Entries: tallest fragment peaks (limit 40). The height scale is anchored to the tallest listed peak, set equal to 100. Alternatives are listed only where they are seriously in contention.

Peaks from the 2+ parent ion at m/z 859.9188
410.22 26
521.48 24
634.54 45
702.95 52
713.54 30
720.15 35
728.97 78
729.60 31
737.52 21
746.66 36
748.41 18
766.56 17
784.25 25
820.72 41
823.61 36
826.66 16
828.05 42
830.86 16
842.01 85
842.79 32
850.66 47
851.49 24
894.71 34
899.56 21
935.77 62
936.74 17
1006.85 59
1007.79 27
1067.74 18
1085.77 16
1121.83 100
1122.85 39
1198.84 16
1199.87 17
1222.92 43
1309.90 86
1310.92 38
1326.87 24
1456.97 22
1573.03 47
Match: YVM[Oxidation]STDADSVLQFVK
Match probability: 0.99
Mods: oxidation on M3
Molecular formula: C76H119N17O26S
Monoisotopic mass: 1717.8233 Da
Intensity explained: 64%
Bonds covered: 11 of 14
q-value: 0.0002
Protein match: PCI domain-containing protein (SELMODRAFT_231540, D8RHS0)
Protein positions: 69-83
Protein's organism: Selaginella moellendorffii
Identified fragments: y10 1121.83, y12 1309.90, y13++ 728.97, y8 935.77, y9 1006.85, b14 1573.03, parent-H2O++ 850.66, y5 634.54, y11 1222.92, y7 820.72, y10 13C 1122.85, y12 13C 1310.92, b6 713.54, y9 13C 1007.79, b3 410.22, y4 521.48, b12 1326.87, y13 1456.97, b8 899.56, b10-H2O 1067.74, b7-H2O 766.56, y8 13C 936.74, b11 1198.84, b10 1085.77

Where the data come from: Material from Selaginella moellendorffii was analysed. Enzymatic digestion was performed using trypsin. Spectra from Orbitrap Fusion Lumos. The fragment scans are low resolution (about ±0.5 m/z).